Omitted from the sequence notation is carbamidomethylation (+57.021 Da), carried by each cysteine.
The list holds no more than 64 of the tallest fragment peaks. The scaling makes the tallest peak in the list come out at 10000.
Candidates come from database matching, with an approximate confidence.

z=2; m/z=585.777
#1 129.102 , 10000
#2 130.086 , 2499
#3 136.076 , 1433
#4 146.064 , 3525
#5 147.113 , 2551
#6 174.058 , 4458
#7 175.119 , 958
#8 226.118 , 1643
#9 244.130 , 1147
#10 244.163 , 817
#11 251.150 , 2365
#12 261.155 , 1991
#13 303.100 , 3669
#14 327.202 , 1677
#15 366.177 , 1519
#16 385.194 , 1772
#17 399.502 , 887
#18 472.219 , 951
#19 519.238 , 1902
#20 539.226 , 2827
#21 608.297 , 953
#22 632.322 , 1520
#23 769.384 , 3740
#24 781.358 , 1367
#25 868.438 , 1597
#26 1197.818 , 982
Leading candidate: (ac)-MEVHLEENK (prob. 99%)
Calculated mass: 1169.5387 Da | Explained intensity: 82% | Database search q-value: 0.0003 | Measured neutral mass: 1169.539 Da | Order not fixed by the main ion series: none
Annotation: y1-H2O = 129.10; b1 = 174.06; y6 = 769.38; b2 = 303.10; a1 = 146.06; b4 = 539.23; y1 = 147.11; y1-NH3 = 130.09; int HL = 251.15; y2 = 261.16; y4 = 519.24; y6 2+ = 385.19; y7 = 868.44; y5 = 632.32; int EVH = 366.18; b6 = 781.36; y2-NH3 = 244.13

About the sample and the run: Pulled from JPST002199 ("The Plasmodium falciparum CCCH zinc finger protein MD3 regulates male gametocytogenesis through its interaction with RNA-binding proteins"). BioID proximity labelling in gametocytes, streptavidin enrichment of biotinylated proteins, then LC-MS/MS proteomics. Sample details: organism: Plasmodium falciparum. Protein digestion was performed with trypsin. Acquired with HCD fragmentation.